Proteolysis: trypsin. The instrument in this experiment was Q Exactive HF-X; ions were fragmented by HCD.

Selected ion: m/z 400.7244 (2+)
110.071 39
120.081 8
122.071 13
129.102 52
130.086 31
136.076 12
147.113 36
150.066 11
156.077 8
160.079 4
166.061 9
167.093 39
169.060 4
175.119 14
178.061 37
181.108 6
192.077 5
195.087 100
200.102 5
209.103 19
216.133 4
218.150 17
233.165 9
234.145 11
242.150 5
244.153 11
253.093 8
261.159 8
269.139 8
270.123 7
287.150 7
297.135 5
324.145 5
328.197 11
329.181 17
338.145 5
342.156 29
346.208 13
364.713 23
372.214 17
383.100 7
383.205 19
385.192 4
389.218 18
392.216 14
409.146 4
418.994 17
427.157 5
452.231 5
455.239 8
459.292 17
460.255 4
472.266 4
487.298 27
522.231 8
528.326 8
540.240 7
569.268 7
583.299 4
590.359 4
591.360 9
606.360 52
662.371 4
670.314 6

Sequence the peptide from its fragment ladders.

Given a precursor m/z of 400.7244 and a charge of 2+, the neutral mass equals 799.434 Da.

In the y series, reading runs from the C-terminus and begins at water plus a proton (19.018):
y1 147.113: +128.095 = K
y2 218.150: +71.037 = A
y3 346.208: +128.058 = Q
y4 459.292: +113.084 = L/I
y5 606.360: +147.068 = F
Remaining mass between the last y ion and MH+: 194.08 = a gap that may be G + H (this step gives no order)

Series: b; read from: N-terminus; start: a proton (1.007):
b2 195.087: +194.080 = a gap that may be G + H (this step gives no order)
b3 342.156: +147.069 = F
b4 455.239: +113.083 = L/I
b5 583.299: +128.060 = Q
Last b ion to MH+ minus water: 199.13 = a gap that may be A + K (this step gives no order)

These steps get as far as [194.080 Da]FLQAK, leaving the gaps open. Leu and Ile weigh the same, so both are written L.

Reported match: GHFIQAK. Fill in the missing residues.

Gap 194.080 -> GH (194.080)
Its calculated mass is 799.434 Da, and the precursor gives 799.434.

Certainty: 0.99
Labelled peaks: 110.071 imm(H) | 120.081 imm(F) | 129.102 y1-H2O | 130.086 y1-NH3 | 147.113 y1 | 167.093 a2 | 195.087 b2 | 200.102 internal QA | 218.150 y2 | 233.165 internal FI-CO | 242.150 internal IQ | 261.159 internal FI | 324.145 b3-H2O | 328.197 y3-H2O | 329.181 y3-NH3 | 342.156 b3 | 346.208 y3 | 372.214 y6(2+) | 389.218 internal FIQ | 455.239 b4 | 459.292 y4 | 460.255 internal FIQA | 583.299 b5 | 606.360 y5